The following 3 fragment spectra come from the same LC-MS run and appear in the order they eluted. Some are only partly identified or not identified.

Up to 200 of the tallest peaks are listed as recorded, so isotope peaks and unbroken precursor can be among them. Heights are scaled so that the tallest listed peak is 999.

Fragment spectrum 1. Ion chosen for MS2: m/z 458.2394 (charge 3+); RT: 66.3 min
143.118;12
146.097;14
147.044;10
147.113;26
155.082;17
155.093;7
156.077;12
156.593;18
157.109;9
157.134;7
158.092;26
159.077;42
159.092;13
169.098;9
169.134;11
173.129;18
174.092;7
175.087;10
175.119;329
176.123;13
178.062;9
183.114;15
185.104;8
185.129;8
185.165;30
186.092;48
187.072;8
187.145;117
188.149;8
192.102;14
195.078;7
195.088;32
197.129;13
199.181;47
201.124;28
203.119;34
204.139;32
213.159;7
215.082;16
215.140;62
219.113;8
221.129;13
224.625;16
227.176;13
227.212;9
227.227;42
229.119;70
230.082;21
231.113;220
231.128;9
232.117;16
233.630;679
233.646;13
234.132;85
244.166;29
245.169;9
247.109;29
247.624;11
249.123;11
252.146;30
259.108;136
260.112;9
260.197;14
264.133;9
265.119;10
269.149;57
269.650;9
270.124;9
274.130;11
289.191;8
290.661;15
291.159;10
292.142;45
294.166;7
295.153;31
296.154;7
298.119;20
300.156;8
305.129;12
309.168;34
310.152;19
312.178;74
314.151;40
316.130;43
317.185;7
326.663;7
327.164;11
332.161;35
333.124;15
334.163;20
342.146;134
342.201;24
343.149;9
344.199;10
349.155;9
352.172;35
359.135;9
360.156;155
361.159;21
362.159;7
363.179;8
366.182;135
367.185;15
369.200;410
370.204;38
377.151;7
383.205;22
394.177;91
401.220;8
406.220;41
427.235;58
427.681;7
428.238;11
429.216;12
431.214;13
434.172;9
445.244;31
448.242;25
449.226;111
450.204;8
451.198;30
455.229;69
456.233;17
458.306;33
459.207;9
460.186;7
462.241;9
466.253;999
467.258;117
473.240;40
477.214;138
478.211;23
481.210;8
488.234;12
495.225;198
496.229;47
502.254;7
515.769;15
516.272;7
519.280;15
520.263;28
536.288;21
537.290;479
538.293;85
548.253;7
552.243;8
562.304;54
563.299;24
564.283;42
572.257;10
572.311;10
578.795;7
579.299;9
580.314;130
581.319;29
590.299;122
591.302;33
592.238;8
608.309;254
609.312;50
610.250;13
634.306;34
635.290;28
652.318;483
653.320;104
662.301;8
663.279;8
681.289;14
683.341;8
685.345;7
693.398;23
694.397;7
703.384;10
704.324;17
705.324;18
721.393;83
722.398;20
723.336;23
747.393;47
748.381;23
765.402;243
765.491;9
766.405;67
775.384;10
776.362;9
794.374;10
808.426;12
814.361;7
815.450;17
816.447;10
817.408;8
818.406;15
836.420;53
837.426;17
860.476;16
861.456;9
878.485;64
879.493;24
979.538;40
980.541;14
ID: YT(-18.01)FTIIDAPGHR (prob. 0.85); or none of these (prob. 0.15)
Elemental formula: C64H93N17O17; Taxon: Danio rerio
Peak annotations: 466.253 is y4+; 233.630 is y4++; 652.318 is y6+; 537.290 is y5+; 369.200 is y3+; 175.119 is y1+; 608.309 is b5+; 765.402 is y7+; 231.113 is internal-T(-18.01)F; 495.225 is b4+; 477.214 is b4-H2O+; 366.182 is a3+; 580.314 is a5+; 590.299 is b5-H2O+; 467.258 is y4+ isotope; 187.145 is internal-TI-CO; 449.226 is y4-NH3+; 653.320 is y6+ isotope; 394.177 is b3+; 538.293 is y5+ isotope; 234.132 is y4++ isotope; 721.393 is b6+; 312.178 is y2+; 229.119 is internal-ID; 766.405 is y7+ isotope; 878.485 is y8+; 215.140 is internal-TI; 269.149 is y5++; 836.420 is b7+; 609.312 is b5+ isotope; 496.229 is b4+ isotope; 747.393 is y7-H2O+; 199.181 is internal-II-CO; 292.142 is internal-PGH; 159.077 is internal-DA-CO; 979.538 is y9+; 314.151 is internal-T(-18.01)FT-H2O; 370.204 is y3+ isotope; 332.161 is internal-T(-18.01)FT; 352.172 is y3-NH3+; 203.119 is internal-T(-18.01)F-CO; 634.306 is y6-H2O+; 591.302 is b5-H2O+ isotope; 195.088 is internal-GH; 295.153 is y2-NH3+; 445.244 is internal-T(-18.01)FTI; 581.319 is a5+ isotope; 247.109 is b2+; 520.263 is y5-NH3+; 201.124 is internal-ID-CO; 635.290 is y6-NH3+; 158.092 is y1-NH3+; 448.242 is y4-H2O+; 879.493 is y8+ isotope; 342.201 is internal-IID; 748.381 is y7-NH3+; 693.398 is a6+; 383.205 is y7++; 722.398 is b6+ isotope; 156.593 is y2++; 837.426 is b7+ isotope; 155.082 is internal-PG; 232.117 is internal-T(-18.01)F isotope; 860.476 is y8-H2O+; 818.406 is b7-H2O+; 367.185 is a3+ isotope; 980.541 is y9+ isotope; 176.123 is y1+ isotope; 221.129 is internal-FT-CO; 197.129 is internal-TI-H2O; 227.176 is internal-II; 808.426 is a7+; 249.123 is internal-FT; 703.384 is b6-H2O+; 157.109 is y1-H2O+; 169.098 is internal-AP; 861.456 is y8-NH3+; 269.650 is y5++ isotope; 185.104 is y3++; 188.149 is internal-TI-CO isotope; 187.072 is internal-DA; 219.113 is a2+; 363.179 is internal-APGH; 300.156 is internal-IDA; 326.663 is y6++; 296.154 is y2-NH3+ isotope; 294.166 is y2-H2O+; 694.397 is a6+ isotope

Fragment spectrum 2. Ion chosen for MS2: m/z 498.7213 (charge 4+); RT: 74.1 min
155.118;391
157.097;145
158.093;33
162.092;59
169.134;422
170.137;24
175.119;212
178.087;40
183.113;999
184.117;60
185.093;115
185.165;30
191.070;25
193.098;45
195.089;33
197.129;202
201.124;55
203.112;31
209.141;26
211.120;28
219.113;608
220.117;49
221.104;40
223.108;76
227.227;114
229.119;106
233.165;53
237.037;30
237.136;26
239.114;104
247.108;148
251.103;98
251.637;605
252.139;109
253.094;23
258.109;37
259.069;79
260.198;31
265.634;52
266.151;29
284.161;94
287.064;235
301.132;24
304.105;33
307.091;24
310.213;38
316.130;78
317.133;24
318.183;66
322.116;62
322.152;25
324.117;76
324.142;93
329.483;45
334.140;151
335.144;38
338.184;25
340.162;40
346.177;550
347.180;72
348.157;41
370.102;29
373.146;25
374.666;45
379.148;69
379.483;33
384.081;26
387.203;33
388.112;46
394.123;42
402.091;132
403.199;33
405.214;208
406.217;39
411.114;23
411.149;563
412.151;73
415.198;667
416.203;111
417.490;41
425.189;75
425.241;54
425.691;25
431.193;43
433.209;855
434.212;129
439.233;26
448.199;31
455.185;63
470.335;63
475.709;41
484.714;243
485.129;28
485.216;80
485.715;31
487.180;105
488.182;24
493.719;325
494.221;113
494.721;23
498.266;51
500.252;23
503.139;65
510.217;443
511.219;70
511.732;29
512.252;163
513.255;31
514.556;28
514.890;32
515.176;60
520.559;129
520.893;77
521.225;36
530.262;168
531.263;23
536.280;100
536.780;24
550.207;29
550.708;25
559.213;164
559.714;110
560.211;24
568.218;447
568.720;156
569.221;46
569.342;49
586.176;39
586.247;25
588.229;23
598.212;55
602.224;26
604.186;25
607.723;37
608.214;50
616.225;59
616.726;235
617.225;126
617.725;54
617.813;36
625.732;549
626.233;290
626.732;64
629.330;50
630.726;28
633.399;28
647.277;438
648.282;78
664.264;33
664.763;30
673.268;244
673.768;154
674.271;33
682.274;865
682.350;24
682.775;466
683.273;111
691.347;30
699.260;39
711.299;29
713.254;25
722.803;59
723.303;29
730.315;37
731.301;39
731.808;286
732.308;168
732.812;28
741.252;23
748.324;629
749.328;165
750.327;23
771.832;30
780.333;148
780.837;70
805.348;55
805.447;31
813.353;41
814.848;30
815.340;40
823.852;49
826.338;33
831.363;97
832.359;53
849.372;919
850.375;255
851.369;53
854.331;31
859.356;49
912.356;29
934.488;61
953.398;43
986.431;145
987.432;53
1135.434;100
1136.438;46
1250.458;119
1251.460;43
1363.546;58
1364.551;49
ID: [+26.0157]-VGYSPVLDC[+45.9877]HTTHVSC[+45.9877]R (prob. 0.35); or none of these (prob. 0.65)
Peak annotations: 183.113 is b2+; 849.372 is y7+; 682.274 is y11++; 433.209 is b4+; 415.198 is b4-H2O+; 748.324 is y6+; 411.149 is y3+; 346.177 is b3+; 625.732 is y10++; 682.775 is y11++ isotope; 568.218 is y9++; 510.217 is y4+; 647.277 is y5+; 169.134 is internal-PV-CO; 155.118 is a2+; 493.719 is y8++; 626.233 is y10++ isotope; 731.808 is y12++; 850.375 is y7+ isotope; 673.268 is y11-H2O++; 484.714 is y8-H2O++; 287.064 is internal-C[+45.9877]H; 616.726 is y10-H2O++; 175.119 is y1+; 405.214 is a4+; 197.129 is internal-PV; 530.262 is b5+; 732.308 is y12++ isotope; 749.328 is y6+ isotope; 559.213 is y9-H2O++; 512.252 is b5-H2O+; 568.720 is y9++ isotope; 673.768 is y11-H2O++ isotope; 780.333 is y13++; 157.097 is internal-SP-CO; 986.431 is y8+; 402.091 is internal-DC[+45.9877]H; 520.559 is y13+++; 434.212 is b4+ isotope; 617.225 is y10-H2O++ isotope; 1250.458 is y10+; 185.093 is internal-SP; 494.221 is y8++ isotope; 683.273 is y11++ 2nd isotope; 416.203 is b4-H2O+ isotope; 559.714 is y9-H2O++ isotope; 229.119 is internal-LD; 239.114 is internal-HT; 1135.434 is y9+; 251.103 is internal-YS; 831.363 is y7-H2O+; 284.161 is internal-SPV; 324.142 is y5++; 485.216 is y8-H2O++ isotope; 259.069 is internal-C[+45.9877]H-CO; 648.282 is y5+ isotope; 520.893 is y13+++ isotope; 324.117 is y2+; 223.108 is internal-YS-CO; 425.189 is y7++; 412.151 is y3+ isotope; 347.180 is b3+ isotope; 511.219 is y4+ isotope; 780.837 is y13++ isotope; 379.148 is y9+++; 318.183 is a3+; 503.139 is internal-DC[+45.9877]HT; 626.732 is y10++ 2nd isotope; 455.185 is y11+++; 515.176 is internal-LDC[+45.9877]H; 184.117 is b2+ isotope; 722.803 is y12-H2O++; 1363.546 is y11+; 201.124 is internal-LD-CO; 425.241 is internal-PVLD; 617.725 is y10-H2O++ 2nd isotope; 832.359 is y7-H2O+ isotope; 987.432 is y8+ isotope; 629.330 is b6+; 823.852 is y14++; 1364.551 is y11+ isotope; 569.221 is y9++ 2nd isotope; 1136.438 is y9+ isotope; 388.112 is internal-C[+45.9877]HT; 329.483 is y8+++; 374.666 is y6++; 1251.460 is y10+ isotope; 394.123 is y3-NH3+; 417.490 is y10+++; 348.157 is internal-YSP; 340.162 is internal-HTT; 221.104 is internal-HT-H2O; 815.340 is y14-NH3++; 406.217 is a4+ isotope; 731.301 is y6-NH3+; 310.213 is internal-PVL; 730.315 is y6-H2O+; 521.225 is y13+++ 2nd isotope; 158.093 is y1-NH3+; 674.271 is y11-H2O++ 2nd isotope; 379.483 is y9+++ isotope; 513.255 is b5-H2O+ isotope; 485.715 is y8-H2O++ 2nd isotope; 237.037 is internal-SC[+45.9877]; 814.848 is y14-H2O++; 370.102 is internal-C[+45.9877]HT-H2O; 711.299 is internal-PVLDC[+45.9877]H; 266.151 is internal-SPV-H2O; 723.303 is y12-H2O++ isotope; 732.812 is y12++ 2nd isotope; 211.120 is internal-HT-CO; 439.233 is internal-TTHV; 209.141 is internal-HV-CO; 237.136 is internal-HV; 322.152 is internal-HTT-H2O; 338.184 is internal-THV; 425.691 is y7++ isotope; 307.091 is y2-NH3+; 170.137 is internal-PV-CO isotope; 560.211 is y9-H2O++ 2nd isotope; 750.327 is y6+ 2nd isotope; 531.263 is b5+ isotope; 494.721 is y8++ 2nd isotope

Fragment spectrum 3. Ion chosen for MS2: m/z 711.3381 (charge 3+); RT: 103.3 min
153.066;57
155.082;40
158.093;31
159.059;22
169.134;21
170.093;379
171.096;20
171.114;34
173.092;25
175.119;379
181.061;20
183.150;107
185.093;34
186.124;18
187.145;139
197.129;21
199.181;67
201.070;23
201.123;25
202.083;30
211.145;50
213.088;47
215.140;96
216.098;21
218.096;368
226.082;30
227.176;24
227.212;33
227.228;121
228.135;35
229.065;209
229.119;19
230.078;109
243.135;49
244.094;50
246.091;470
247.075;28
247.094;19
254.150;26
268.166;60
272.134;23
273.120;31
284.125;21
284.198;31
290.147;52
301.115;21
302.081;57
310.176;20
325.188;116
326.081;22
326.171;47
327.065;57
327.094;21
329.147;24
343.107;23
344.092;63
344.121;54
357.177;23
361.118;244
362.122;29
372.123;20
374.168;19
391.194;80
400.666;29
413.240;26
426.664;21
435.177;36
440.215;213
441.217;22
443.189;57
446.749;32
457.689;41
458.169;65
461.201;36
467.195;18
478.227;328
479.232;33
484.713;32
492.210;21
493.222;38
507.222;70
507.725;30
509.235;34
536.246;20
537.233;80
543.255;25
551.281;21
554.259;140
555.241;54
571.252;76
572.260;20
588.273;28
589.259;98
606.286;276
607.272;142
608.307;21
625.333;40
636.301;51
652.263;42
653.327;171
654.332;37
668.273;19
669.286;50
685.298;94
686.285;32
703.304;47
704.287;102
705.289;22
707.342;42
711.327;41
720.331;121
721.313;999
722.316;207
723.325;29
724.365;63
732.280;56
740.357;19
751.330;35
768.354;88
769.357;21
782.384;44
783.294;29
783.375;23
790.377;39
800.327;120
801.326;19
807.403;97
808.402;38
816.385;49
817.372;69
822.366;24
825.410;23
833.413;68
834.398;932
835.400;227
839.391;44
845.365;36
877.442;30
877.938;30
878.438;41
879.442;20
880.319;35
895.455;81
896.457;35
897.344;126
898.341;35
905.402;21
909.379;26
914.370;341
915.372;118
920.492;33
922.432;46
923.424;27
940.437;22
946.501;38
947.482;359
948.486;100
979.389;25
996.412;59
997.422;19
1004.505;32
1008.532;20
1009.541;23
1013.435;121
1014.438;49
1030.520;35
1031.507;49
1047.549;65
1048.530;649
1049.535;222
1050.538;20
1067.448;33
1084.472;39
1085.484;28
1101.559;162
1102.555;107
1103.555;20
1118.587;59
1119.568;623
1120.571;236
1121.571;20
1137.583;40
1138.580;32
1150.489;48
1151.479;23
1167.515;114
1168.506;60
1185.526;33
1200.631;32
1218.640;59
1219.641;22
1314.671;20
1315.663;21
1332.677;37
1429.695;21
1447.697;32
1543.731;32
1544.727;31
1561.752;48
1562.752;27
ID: NMDPLNDNVATLLN(+0.98)QSTDR (prob. 0.55); or NMDPLNDNVATLLNQ(+0.98)STDR (prob. 0.45)
Taxon: Danio rerio
Peak annotations (best match): 721.313 is y6+; 834.398 is y7+; 1048.530 is y9+; 1119.568 is y10+; 246.091 is b2+; 175.119 is y1+; 218.096 is a2+; 947.482 is y8+; 914.370 is b8+; 478.227 is y4+; 606.286 is y5+; 361.118 is b3+; 1120.571 is y10+ isotope; 835.400 is y7+ isotope; 1049.535 is y9+ isotope; 440.215 is internal-DPLN; 229.065 is b2-NH3+; 722.316 is y6+ isotope; 653.327 is internal-PLNDNV; 1101.559 is y10-H2O+; 554.259 is internal-PLNDN; 187.145 is internal-TL-CO; 897.344 is b8-NH3+; 1013.435 is b9+; 800.327 is b7+; 915.372 is b8+ isotope; 325.188 is internal-PLN; 1167.515 is b11-H2O+; 230.078 is internal-ND; 183.150 is internal-PL-CO; 1102.555 is y10-H2O+ isotope; 704.287 is y6-NH3+; 948.486 is y8+ isotope; 589.259 is y5-NH3+; 215.140 is internal-TL; 685.298 is b6+; 391.194 is y3+; 571.252 is b5+; 817.372 is y7-NH3+; 199.181 is internal-LL-CO; 458.169 is b4+; 344.092 is b3-NH3+; 1218.640 is y11+; 996.412 is b9-NH3+; 443.189 is internal-NDNV; 344.121 is internal-NDN; 290.147 is y2+; 244.094 is internal-N(+0.98)Q; 211.145 is internal-PL; 816.385 is y7-H2O+; 1014.438 is b9+ isotope; 1031.507 is y9-NH3+; 1561.752 is y14+; 326.171 is internal-DPL; 703.304 is y6-H2O+; 213.088 is internal-DP; 878.438 is y16-H2O++ 2nd isotope; 155.082 is internal-AT-H2O; 1084.472 is b10+; 654.332 is internal-PLNDNV isotope; 1332.677 is y12+; 461.201 is y4-NH3+; 1030.520 is y9-H2O+; 898.341 is b8-NH3+ isotope; 228.135 is internal-LN; 171.114 is internal-VA; 185.093 is internal-DP-CO; 1185.526 is b11+; 1067.448 is b10-NH3+; 479.232 is y4+ isotope; 1200.631 is y11-H2O+; 1447.697 is y13+; 1543.731 is y14-H2O+; 273.120 is y2-NH3+; 1544.727 is y14-H2O+ isotope; 158.093 is y1-NH3+; 877.442 is y16-H2O++; 202.083 is internal-ND-CO; 877.938 is y16-H2O++ isotope; 723.325 is y6+ 2nd isotope; 362.122 is b3+ isotope; 783.294 is b7-NH3+; 588.273 is y5-H2O+; 1085.484 is b10+ isotope; 247.075 is internal-MD; 1562.752 is y14+ isotope; 173.092 is internal-AT; 201.123 is internal-LN(+0.98)-CO; 227.176 is internal-LL; 329.147 is internal-DNV; 272.134 is y2-H2O+; 343.107 is b3-H2O+; 357.177 is internal-LN(+0.98)Q; 1219.641 is y11+ isotope; 705.289 is y6-NH3+ isotope; 441.217 is internal-DPLN isotope; 197.129 is internal-TL-H2O; 551.281 is y10-H2O++; 1315.663 is y12-NH3+; 216.098 is internal-QS; 1429.695 is y13-H2O+; 1314.671 is y12-H2O+; 572.260 is b5+ isotope; 1121.571 is y10+ 2nd isotope; 1103.555 is y10-H2O+ 2nd isotope; 1050.538 is y9+ 2nd isotope; 668.273 is b6-NH3+; 374.168 is y3-NH3+; 229.119 is internal-LN(+0.98); 997.422 is b9-NH3+ isotope; 247.094 is b2+ isotope; 801.326 is b7+ isotope

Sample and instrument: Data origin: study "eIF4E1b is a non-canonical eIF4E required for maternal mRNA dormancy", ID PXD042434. The sample was prepared from Danio rerio. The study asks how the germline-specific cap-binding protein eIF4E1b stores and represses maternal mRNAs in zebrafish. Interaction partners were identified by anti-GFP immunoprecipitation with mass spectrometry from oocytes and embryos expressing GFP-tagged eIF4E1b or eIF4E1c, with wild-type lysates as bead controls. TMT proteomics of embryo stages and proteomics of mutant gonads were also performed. The proteins were cleaved with trypsin. Fragmentation type: HCD.